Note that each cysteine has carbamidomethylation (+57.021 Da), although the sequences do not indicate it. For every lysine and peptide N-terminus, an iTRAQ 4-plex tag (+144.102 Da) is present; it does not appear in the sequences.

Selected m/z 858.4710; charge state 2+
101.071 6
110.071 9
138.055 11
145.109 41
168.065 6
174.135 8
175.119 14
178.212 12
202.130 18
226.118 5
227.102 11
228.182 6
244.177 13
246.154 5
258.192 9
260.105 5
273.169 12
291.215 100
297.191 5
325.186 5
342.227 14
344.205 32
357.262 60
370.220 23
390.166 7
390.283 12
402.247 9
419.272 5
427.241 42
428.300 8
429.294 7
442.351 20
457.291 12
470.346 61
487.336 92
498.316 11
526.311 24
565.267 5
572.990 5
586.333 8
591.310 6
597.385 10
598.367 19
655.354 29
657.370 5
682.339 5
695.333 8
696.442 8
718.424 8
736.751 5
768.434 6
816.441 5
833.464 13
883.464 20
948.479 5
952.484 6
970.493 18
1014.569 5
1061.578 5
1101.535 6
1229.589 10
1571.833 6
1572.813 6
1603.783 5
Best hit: GPAGVELN(+0.98)SMQPVK (90%)
PTMs: deamidation on N8 | Calculated monoisotopic mass: 1714.9167 Da | Precursor mass error: +6.2 ppm | Matched intensity: 57% | Bond coverage: 12 of 13 | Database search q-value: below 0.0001 | Protein match: Solute carrier family 2, facilitated glucose transporter member 3 (Slc2a3, P32037) | Precursor neutral mass: 1714.927 Da | Residues whose order the peaks leave open: P2-A3
What each peak is:
  291.215 y1
  390.283 y2
  487.336 y3
  833.464 y6
  1061.578 y8
  202.130 b1
  370.220 b3
  427.241 b4
  526.311 b5
  655.354 b6
  768.434 b7
  883.464 b8
  970.493 b9
  1101.535 b10
  1229.589 b11
  597.385 y4-H2O
  598.367 y4-NH3
  816.441 y6-NH3
  952.484 b9-H2O
  174.135 a1
  342.227 a3
  498.316 a5
  226.118 int QP
  260.105 int MQ
  325.186 int QPV
  101.071 Q immonium
  145.109 tag ion

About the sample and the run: Organism of origin: Mus musculus. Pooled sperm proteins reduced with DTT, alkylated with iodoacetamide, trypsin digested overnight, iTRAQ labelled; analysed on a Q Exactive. Sample details: material: sperm; itraq mix: Cmtm4 knockout and wild type. The digest was prepared with trypsin. The spectra were recorded on Q Exactive.